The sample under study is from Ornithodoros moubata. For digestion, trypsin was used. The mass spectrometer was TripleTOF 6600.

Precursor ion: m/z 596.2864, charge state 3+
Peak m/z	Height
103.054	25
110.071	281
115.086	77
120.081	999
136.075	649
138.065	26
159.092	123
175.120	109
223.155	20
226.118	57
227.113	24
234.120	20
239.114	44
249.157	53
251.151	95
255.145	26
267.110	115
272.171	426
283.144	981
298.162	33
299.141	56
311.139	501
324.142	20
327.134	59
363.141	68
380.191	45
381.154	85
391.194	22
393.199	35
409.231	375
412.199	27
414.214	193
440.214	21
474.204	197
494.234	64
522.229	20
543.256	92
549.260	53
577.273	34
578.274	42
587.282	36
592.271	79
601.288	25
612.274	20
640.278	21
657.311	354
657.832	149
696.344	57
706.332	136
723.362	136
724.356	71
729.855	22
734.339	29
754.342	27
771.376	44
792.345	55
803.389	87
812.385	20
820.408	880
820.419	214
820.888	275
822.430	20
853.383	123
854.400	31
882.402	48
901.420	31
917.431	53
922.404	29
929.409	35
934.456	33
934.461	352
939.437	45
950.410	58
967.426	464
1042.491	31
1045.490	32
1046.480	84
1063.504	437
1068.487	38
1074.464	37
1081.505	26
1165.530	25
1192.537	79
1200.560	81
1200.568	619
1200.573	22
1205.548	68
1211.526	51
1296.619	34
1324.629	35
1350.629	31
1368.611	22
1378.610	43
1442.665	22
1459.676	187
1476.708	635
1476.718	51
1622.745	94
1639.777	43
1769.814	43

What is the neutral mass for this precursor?
Neutral mass: 1785.837 Da; formula: (m/z − 1.00728) × 3.

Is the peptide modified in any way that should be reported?
No modification to report.

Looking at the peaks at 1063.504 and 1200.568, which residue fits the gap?
With a residue mass of 137.059, histidine (H) matches the gap of 137.064.

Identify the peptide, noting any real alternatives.
FYYLHENPQWHPR - almost certain, 99%

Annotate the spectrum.
175.12 [y1], 272.17 [y2], 409.23 [y3], 298.16 [y4²⁺], 723.36 [y5], 820.42 [y6], 934.46 [y7], 1063.50 [y8], 1200.57 [y9], 1476.72 [y11], 1639.78 [y12], 820.41 [y12²⁺], 311.14 [b2], 474.20 [b3], 587.28 [b4], 724.36 [b5], 853.38 [b6], 967.43 [b7], 1192.54 [b9], 1378.61 [b10], 255.15 [y2-NH3], 578.27 [y4-NH3], 803.39 [y6-NH3], 917.43 [y7-NH3], 1045.49 [y8-H2O], 592.27 [y9-NH3²⁺], 1296.62 [y10-NH3], 1459.68 [y11-NH3], 729.86 [y11-H2O²⁺], 1622.75 [y12-NH3], 706.33 [b5-H2O], 950.41 [b7-NH3], 1046.48 [b8-H2O], 283.14 [a2], 939.44 [a7], 1350.63 [a10], 223.16 [internal-LH-CO], 226.12 [internal-PQ], 239.11 [internal-HE-CO], 251.15 [internal-LH], 267.11 [internal-HE], 299.14 [internal-YY-CO], 327.13 [internal-YY], 363.14 [internal-HEN-H2O], 380.19 [internal-LHE], 381.15 [internal-HEN], 412.20 [internal-PQW], 414.21 [internal-YLH], 440.21 [internal-YYL], 494.23 [internal-LHEN], 543.26 [internal-YLHE], 549.26 [internal-PQWH], 577.27 [internal-YYLH], 110.07 [immonium H], 120.08 [immonium F], 136.08 [immonium Y], 159.09 [immonium W]